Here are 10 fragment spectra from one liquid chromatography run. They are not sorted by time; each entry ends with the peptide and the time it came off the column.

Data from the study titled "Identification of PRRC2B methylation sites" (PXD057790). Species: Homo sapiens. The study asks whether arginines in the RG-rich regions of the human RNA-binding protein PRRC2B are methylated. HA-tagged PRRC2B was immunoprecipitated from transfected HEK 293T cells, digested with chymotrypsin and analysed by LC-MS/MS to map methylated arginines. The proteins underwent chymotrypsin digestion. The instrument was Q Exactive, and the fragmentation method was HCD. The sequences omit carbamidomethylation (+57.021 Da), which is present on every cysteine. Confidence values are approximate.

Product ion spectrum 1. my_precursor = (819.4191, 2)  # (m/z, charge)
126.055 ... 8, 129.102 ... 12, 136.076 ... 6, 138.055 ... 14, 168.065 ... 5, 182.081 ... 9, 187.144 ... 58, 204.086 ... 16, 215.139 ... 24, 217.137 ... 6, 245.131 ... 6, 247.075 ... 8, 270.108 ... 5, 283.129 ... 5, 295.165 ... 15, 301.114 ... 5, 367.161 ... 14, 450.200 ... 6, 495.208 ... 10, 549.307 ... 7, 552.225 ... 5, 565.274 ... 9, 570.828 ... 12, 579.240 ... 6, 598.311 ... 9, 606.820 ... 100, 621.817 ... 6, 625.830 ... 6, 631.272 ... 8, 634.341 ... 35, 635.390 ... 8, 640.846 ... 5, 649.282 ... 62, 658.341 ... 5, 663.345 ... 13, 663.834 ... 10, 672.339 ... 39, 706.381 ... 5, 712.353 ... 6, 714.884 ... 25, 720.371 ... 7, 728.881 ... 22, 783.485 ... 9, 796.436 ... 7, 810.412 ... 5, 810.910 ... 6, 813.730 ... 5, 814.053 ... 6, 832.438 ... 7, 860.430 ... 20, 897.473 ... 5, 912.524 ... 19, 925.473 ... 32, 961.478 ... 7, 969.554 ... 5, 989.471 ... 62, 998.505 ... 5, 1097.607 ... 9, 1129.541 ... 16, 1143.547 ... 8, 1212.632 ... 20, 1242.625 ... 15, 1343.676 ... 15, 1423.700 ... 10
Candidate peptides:
1) TIAKRNVEGQDMLY [99%]
Ion assignments: 182.081 y1, 295.165 y2, 1423.700 y12, 712.353 y12^2, 215.139 b2, 783.485 b7, 912.524 b8, 969.554 b9, 1097.607 b10, 549.307 b10^2, 1212.632 b11, 606.820 b11^2, 1343.676 b12, 672.339 b12^2, 728.881 b13^2, 598.311 b11-NH3^2, 720.371 b13-NH3^2, 187.144 a2, 810.412 prec-H2O^2, 810.910 prec-NH3^2, 217.137 ML-CO internal, 245.131 ML internal, 247.075 DM internal, 301.114 GQD internal, 136.076 imm. Y
Elution time: 32.3 minutes

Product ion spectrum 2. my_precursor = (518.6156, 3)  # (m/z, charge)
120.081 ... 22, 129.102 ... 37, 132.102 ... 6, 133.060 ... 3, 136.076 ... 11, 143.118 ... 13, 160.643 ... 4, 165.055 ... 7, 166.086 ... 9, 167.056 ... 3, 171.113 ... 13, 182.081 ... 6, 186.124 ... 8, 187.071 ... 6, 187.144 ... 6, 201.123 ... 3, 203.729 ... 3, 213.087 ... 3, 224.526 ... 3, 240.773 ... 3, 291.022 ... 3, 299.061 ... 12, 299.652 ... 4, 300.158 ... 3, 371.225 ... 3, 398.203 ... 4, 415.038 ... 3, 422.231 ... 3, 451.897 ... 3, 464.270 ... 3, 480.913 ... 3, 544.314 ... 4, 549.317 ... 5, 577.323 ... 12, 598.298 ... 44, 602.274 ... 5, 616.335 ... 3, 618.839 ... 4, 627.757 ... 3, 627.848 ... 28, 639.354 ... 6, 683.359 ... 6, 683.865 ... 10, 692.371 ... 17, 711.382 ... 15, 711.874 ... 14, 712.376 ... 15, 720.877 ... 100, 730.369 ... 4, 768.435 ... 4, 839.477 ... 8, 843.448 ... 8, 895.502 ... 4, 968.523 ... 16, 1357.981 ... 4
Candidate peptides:
1) LGETGKEKLPRYY [99%]
Ion assignments: 182.081 y1, 598.298 y4, 299.652 y4^2, 711.382 y5, 839.477 y6, 968.523 y7, 577.323 y9^2, 627.848 y10^2, 692.371 y11^2, 720.877 y12^2, 171.113 b2, 300.158 b3, 843.448 b8, 422.231 b8^2, 618.839 y10-H2O^2, 683.359 y11-H2O^2, 711.874 y12-H2O^2, 143.118 a2, 186.124 GK internal, 187.071 GE internal, 136.076 imm. Y, 683.865 y11-H2O^2 iso1, 712.376 y12-H2O^2 iso1
Elution time: 68.2 minutes

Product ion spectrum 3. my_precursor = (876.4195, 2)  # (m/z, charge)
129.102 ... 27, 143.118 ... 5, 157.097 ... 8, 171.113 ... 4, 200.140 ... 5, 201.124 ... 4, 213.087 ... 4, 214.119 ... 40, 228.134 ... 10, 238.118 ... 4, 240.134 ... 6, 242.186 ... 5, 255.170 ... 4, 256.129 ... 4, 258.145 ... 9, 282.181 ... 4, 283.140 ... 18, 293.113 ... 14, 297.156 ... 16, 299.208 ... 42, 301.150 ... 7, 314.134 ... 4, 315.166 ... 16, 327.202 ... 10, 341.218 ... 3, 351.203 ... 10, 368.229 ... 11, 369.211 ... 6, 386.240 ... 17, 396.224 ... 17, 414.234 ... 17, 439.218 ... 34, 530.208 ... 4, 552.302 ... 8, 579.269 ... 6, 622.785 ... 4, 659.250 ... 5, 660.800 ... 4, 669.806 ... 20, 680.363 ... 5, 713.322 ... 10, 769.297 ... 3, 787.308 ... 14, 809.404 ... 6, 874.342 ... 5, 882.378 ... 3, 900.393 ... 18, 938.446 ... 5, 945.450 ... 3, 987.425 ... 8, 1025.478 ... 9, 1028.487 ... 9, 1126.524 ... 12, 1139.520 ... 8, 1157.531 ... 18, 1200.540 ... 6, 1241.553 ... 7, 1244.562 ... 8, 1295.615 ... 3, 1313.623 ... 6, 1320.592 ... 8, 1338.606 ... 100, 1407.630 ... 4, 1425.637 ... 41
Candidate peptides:
1) VGGLSPDTSEEQIKEY [99%]
Ion assignments: 439.218 y3, 552.302 y4, 680.363 y5, 809.404 y6, 938.446 y7, 1025.478 y8, 1126.524 y9, 1241.553 y10, 1338.606 y11, 669.806 y11^2, 1425.637 y12, 713.322 y12^2, 157.097 b2, 214.119 b3, 327.202 b4, 414.234 b5, 1200.540 b12, 1313.623 b13, 293.113 y2-H2O, 1320.592 y11-H2O, 660.800 y11-H2O^2, 1407.630 y12-H2O, 396.224 b5-H2O, 1295.615 b13-H2O, 129.102 a2, 299.208 a4, 386.240 a5, 143.118 GL-CO internal, 171.113 GL internal, 201.124 LS internal, 213.087 PD internal, 228.134 GGL internal, 240.134 KE-H2O internal, 242.186 IK internal, 258.145 KE internal, 314.134 PDT internal, 315.166 GGLS internal, 530.208 PDTSE internal, 659.250 PDTSEE internal
Elution time: 36.6 minutes

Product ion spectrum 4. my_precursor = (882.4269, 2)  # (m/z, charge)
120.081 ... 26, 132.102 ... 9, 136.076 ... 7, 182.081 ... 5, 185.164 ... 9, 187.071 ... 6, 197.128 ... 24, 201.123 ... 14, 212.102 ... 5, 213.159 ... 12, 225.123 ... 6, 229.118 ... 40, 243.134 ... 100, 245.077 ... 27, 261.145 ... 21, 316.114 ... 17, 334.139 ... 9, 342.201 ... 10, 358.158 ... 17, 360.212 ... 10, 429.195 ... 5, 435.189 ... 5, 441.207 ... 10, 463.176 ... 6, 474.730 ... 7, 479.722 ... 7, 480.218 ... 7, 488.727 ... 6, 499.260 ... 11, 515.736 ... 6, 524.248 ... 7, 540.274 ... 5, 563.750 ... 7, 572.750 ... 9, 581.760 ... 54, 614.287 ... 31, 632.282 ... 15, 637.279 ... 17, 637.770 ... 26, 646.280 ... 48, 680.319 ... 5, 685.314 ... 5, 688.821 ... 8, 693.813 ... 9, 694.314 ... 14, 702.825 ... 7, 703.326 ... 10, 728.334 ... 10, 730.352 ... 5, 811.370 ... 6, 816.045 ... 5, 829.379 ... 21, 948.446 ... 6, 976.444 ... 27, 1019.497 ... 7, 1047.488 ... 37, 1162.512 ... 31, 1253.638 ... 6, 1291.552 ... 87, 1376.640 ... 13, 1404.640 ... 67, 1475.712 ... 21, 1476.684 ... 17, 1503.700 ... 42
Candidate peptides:
1) ADRGVDNTFADELVEL [99%]
Ion assignments: 132.102 y1, 261.145 y2, 360.212 y3, 187.071 b2, 499.260 b5, 614.287 b6, 728.334 b7, 829.379 b8, 976.444 b9, 488.727 b9^2, 1047.488 b10, 524.248 b10^2, 1162.512 b11, 581.760 b11^2, 1291.552 b12, 646.280 b12^2, 1404.640 b13, 702.825 b13^2, 1503.700 b14, 243.134 y2-H2O, 342.201 y3-H2O, 811.370 b8-H2O, 479.722 b9-H2O^2, 480.218 b9-NH3^2, 515.736 b10-NH3^2, 572.750 b11-H2O^2, 637.279 b12-H2O^2, 637.770 b12-NH3^2, 693.813 b13-H2O^2, 694.314 b13-NH3^2, 948.446 a9, 1376.640 a13, 1475.712 a14, 185.164 LV-CO internal, 201.123 VE-CO internal, 213.159 LV internal, 229.118 VE internal, 245.077 DE internal, 316.114 ADE internal, 334.139 FAD internal, 358.158 DEL internal, 429.195 ADEL internal, 435.189 TFAD internal, 120.081 imm. F, 703.326 b13^2 iso1
Elution time: 55.9 minutes

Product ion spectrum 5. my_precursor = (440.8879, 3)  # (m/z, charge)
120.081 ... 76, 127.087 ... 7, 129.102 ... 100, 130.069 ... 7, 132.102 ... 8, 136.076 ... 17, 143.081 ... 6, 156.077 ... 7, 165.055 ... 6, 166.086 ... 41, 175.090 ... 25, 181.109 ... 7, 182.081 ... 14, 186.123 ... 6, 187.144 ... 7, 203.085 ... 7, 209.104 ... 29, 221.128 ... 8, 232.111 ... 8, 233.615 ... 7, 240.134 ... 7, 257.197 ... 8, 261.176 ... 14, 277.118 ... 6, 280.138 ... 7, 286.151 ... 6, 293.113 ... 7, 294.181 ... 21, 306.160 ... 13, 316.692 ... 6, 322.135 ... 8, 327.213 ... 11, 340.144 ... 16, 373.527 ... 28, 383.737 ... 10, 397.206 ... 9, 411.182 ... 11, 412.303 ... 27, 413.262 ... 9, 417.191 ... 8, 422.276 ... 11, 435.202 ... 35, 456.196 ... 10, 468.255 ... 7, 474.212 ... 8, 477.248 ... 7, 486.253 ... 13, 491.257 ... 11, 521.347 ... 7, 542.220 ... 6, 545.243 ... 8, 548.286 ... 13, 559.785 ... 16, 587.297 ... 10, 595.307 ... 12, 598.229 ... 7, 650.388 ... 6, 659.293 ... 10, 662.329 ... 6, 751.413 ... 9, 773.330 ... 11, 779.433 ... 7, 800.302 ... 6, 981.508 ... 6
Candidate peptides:
1) MAHAMEEVKKF [99%]
Ion assignments: 166.086 y1, 294.181 y2, 422.276 y3, 521.347 y4, 261.176 y4^2, 650.388 y5, 779.433 y6, 981.508 y8, 491.257 y8^2, 559.785 y9^2, 373.527 y9^3, 595.307 y10^2, 397.206 y10^3, 203.085 b2, 340.144 b3, 411.182 b4, 542.220 b5, 800.302 b7, 316.692 y5-H2O^2, 322.135 b3-H2O, 175.090 a2, 280.138 AHA internal, 486.253 EEVK internal, 120.081 imm. F
Elution time: 28.2 minutes

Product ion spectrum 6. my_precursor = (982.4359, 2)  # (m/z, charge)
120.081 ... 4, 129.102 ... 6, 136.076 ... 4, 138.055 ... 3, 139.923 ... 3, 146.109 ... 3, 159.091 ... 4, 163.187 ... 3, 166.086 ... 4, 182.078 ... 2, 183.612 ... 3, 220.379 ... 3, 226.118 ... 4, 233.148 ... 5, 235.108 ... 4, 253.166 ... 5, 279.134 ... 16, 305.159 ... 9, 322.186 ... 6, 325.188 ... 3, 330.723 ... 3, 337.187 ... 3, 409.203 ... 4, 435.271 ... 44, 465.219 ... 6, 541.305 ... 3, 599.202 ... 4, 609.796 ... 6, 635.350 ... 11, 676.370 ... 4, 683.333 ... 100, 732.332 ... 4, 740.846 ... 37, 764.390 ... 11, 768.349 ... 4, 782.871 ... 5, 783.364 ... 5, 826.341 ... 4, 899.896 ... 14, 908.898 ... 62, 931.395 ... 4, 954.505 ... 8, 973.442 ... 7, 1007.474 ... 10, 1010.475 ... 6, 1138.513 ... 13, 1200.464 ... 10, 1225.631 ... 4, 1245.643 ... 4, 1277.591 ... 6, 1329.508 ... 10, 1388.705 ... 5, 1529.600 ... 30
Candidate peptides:
1) [Gln->pyro-Glu]-QAWDDARMGGEEAEIRF [99%]
Ion assignments: 166.086 y1, 322.186 y2, 435.271 y3, 635.350 y5, 764.390 y6, 1007.474 y9, 1138.513 y10, 683.333 y12^2, 740.846 y13^2, 599.202 b5, 826.341 b7, 1200.464 b11, 1329.508 b12, 1529.600 b14, 899.896 b16^2, 305.159 y2-NH3, 1277.591 y11-NH3, 732.332 y13-NH3^2, 973.442 prec-H2O^2, 120.081 imm. F, 159.091 imm. W
Elution time: 51.5 minutes

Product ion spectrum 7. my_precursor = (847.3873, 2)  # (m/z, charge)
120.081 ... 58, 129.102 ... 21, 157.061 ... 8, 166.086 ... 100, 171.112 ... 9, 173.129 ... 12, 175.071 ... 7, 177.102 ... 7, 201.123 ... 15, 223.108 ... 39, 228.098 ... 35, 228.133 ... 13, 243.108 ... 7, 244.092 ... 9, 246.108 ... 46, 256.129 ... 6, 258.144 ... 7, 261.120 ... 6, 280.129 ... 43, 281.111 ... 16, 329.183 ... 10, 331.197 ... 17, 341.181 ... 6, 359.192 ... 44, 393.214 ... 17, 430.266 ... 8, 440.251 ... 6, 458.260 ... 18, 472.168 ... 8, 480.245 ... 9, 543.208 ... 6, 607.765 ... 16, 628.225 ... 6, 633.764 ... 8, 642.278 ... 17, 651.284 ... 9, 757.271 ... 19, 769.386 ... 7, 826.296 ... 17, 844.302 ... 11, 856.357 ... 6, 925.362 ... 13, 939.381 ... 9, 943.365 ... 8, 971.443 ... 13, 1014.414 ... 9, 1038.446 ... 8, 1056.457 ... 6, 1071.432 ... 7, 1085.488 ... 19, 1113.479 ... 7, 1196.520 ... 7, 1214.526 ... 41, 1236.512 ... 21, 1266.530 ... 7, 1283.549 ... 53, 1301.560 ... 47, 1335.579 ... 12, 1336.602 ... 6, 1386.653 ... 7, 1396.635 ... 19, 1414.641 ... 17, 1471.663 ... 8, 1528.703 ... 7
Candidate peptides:
1) SSALVSSHSDNESLGGF [99%]
Ion assignments: 166.086 y1, 223.108 y2, 280.129 y3, 393.214 y4, 480.245 y5, 1236.512 y12, 1335.579 y13, 175.071 b2, 246.108 b3, 359.192 b4, 458.260 b5, 769.386 b8, 971.443 b10, 1085.488 b11, 1214.526 b12, 607.765 b12^2, 1301.560 b13, 651.284 b13^2, 1414.641 b14, 1471.663 b15, 157.061 b2-H2O, 228.098 b3-H2O, 341.181 b4-H2O, 440.251 b5-H2O, 1196.520 b12-H2O, 1283.549 b13-H2O, 642.278 b13-H2O^2, 1396.635 b14-H2O, 331.197 a4, 430.266 a5, 1386.653 a14, 171.112 LG internal, 173.129 SL-CO internal, 201.123 SL internal, 228.133 LGG internal, 244.092 NE internal, 258.144 SLG internal, 120.081 imm. F
Elution time: 40.1 minutes

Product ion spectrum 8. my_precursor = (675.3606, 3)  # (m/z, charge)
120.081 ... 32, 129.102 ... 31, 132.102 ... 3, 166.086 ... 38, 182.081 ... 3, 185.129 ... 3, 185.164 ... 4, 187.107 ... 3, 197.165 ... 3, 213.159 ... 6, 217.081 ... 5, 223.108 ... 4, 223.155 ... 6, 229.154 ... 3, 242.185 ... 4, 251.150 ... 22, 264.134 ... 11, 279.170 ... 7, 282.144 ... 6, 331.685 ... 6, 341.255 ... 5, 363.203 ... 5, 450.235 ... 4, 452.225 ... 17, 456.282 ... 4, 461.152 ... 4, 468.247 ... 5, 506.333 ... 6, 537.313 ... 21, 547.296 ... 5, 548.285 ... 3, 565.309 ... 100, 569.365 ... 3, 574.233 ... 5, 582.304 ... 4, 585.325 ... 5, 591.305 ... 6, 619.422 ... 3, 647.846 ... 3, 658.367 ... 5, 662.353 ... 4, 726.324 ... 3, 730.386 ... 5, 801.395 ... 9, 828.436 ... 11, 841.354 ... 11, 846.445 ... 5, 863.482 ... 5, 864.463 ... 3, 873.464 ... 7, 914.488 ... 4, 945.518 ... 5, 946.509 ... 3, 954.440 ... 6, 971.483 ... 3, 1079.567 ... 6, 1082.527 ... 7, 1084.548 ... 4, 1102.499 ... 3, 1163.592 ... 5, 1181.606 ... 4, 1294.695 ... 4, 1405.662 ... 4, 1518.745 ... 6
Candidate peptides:
1) HLSNIPPSVSEEDLKVLF [99%]
Ion assignments: 166.086 y1, 279.170 y2, 506.333 y4, 619.422 y5, 863.482 y7, 1079.567 y9, 730.386 y13^2, 251.150 b2, 452.225 b4, 565.309 b5, 331.685 b6^2, 846.445 b8, 945.518 b9, 1405.662 b13, 1518.745 b14, 873.464 b16^2, 547.296 b5-H2O, 548.285 b5-NH3, 828.436 b8-H2O, 223.155 a2, 537.313 a5, 185.164 VL-CO internal, 187.107 SV internal, 213.159 VL internal, 217.081 SE internal, 242.185 LK internal, 264.134 PPS-H2O internal, 282.144 PPS internal, 341.255 LKV internal, 456.282 DLKV internal, 461.152 SEED internal, 468.247 PPSVS internal, 120.081 imm. F
Elution time: 53.4 minutes

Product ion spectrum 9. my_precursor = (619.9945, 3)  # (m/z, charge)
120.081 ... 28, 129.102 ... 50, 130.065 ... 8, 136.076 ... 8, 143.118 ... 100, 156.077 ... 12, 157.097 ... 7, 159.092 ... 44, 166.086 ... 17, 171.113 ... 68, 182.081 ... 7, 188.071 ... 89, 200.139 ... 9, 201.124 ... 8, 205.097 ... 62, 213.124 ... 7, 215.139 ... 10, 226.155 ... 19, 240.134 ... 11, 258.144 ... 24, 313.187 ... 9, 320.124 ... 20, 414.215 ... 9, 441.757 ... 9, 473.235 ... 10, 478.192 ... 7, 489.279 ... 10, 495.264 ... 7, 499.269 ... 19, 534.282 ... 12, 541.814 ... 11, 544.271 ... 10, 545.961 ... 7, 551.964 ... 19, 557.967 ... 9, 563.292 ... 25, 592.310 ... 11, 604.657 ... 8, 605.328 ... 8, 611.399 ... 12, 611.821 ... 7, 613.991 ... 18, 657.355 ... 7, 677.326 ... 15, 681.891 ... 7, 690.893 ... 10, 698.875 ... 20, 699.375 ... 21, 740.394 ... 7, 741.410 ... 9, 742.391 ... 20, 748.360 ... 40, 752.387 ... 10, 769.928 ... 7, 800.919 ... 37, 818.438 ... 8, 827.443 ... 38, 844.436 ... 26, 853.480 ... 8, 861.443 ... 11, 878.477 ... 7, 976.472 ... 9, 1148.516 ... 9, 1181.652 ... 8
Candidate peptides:
1) GLSPKKVGDDIAKATGDW [99%]
Ion assignments: 205.097 y1, 320.124 y2, 478.192 y4, 677.326 y6, 748.360 y7, 861.443 y8, 976.472 y9, 1148.516 y11, 752.387 y14^2, 800.919 y15^2, 534.282 y15^3, 844.436 y16^2, 563.292 y16^3, 171.113 b2, 258.144 b3, 441.757 b9^2, 499.269 b10^2, 1181.652 b12, 690.893 b14^2, 769.928 b16^2, 827.443 b17^2, 240.134 b3-H2O, 681.891 b14-H2O^2, 818.438 b17-H2O^2, 143.118 a2, 613.991 prec-H2O^3, 129.102 VG-CO internal, 157.097 VG internal, 200.139 AK internal, 201.124 LS internal, 226.155 PK internal, 313.187 SPK internal, 159.092 imm. W
Elution time: 41.8 minutes

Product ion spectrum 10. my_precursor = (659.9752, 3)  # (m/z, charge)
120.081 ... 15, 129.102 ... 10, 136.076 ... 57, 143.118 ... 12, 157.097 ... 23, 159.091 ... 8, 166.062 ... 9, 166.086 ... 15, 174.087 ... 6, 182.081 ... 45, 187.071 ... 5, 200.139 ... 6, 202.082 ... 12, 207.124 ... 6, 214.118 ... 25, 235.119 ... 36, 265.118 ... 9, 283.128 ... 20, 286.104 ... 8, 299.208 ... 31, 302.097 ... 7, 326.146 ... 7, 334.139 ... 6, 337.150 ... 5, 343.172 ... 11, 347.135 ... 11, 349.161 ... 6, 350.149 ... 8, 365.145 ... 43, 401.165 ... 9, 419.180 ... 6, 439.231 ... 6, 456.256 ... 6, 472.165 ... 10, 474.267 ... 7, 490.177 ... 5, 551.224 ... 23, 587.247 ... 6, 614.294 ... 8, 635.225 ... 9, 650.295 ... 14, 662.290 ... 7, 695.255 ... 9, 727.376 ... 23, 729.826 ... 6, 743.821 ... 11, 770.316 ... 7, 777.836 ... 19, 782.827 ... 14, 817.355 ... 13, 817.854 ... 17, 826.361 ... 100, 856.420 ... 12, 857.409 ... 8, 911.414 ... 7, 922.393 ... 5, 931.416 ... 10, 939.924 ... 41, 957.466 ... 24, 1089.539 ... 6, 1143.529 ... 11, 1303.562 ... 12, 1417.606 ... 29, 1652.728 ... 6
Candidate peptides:
1) VGGIPHNCGETELREYF [99%]
Ion assignments: 166.086 y1, 614.294 y4, 727.376 y5, 856.420 y6, 957.466 y7, 1143.529 y9, 1303.562 y10, 1417.606 y11, 777.836 y12^2, 826.361 y13^2, 911.414 y15^2, 939.924 y16^2, 157.097 b2, 214.118 b3, 817.355 y13-H2O^2, 817.854 y13-NH3^2, 931.416 y16-NH3^2, 129.102 a2, 187.071 GE internal, 207.124 PH-CO internal, 235.119 PH internal, 349.161 PHN internal, 695.255 PHNCGE internal, 120.081 imm. F, 136.076 imm. Y
Elution time: 43.2 minutes